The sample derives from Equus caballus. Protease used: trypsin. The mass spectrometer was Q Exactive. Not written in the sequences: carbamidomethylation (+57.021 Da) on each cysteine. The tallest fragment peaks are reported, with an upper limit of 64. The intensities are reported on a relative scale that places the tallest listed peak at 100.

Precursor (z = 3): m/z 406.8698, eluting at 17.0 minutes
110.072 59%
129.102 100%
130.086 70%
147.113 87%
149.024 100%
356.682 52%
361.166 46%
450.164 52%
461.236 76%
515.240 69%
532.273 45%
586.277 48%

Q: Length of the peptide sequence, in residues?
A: Residue count: 13.

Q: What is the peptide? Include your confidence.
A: RM(ox)GPGATAGGAEK (very strong)

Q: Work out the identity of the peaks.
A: 147.113 -> y1 | 461.236 -> y5 | 532.273 -> y6 | 361.166 -> b3 | 515.240 -> b5 | 586.277 -> b6 | 129.102 -> y1-H2O | 130.086 -> y1-NH3

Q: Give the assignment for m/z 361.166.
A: At m/z 361.166: b3, corresponding to the first 3 residues (RMG), charge 1+.